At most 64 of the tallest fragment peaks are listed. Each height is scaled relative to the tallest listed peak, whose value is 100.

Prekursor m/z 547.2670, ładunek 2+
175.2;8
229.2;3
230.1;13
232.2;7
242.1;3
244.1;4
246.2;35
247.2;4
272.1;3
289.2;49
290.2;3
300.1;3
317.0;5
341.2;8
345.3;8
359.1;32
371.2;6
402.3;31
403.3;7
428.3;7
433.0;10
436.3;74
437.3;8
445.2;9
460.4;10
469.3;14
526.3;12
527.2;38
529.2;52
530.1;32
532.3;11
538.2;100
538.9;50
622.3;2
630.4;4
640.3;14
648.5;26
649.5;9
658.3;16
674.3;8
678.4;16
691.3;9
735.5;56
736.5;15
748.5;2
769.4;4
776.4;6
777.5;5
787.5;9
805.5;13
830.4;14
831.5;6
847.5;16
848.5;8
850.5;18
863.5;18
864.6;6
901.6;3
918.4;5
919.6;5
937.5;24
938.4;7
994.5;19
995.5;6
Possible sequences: {"VGSN(deam)GELFGGR": "99%"}
Modified residues: deamidation on N4
Chemical formula: C46H72N14O17
Calculated mass: 1092.5200 Da
Intensity explained: 56%
Cleavages seen: 9 of 10
Observed mass: 1092.519 Da
Residues whose order the peaks leave open: E6-L7
Assignments: y1 +R 175.2 | y2 +G 232.2 | y3 +G 289.2 | y4 +F 436.3 | y6 +EL 678.4 | y7 +G 735.5 | y8 +N(deam) 850.5 | y9 +S 937.5 | y9++ 469.3 | y10 +G 994.5 | b3 +VGS 244.1 | b4 +N(deam) 359.1 | b7 +GEL 658.3 | b8 +F 805.5 | y3-NH3 272.1 | y5-NH3 532.3 | b4-H2O 341.2 | b6-H2O 527.2 | b7-H2O 640.3 | b8-H2O 787.5 | b10-H2O 901.6 | a7 630.4 | p-H2O++ 538.2 | y4 13C 437.3 | y7 13C 736.5 | y9 13C 938.4 | y10 13C 995.5

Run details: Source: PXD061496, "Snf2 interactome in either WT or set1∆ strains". Organism of origin: Saccharomyces cerevisiae. The study asks whether the histone H3K4 methyltransferase complex SET1C/COMPASS interacts with and methylates the SWI/SNF remodeler subunit Snf2 in vivo. GFP-tagged Snf2 was affinity-purified with GFP nanobodies from wild-type and set1 deletion yeast strains (three biological replicates each, plus untagged controls), and co-purifying proteins and modifications were identified by LC-MS/MS. Conditions of this sample: material: Snf2-GFP affinity purification; extract: GFP nanobody pull-down, in-gel trypsin digest. The protease used was trypsin. The experiment used Orbitrap Fusion as its mass spectrometer. Low-resolution MS/MS; allow 0.5 m/z on fragment masses.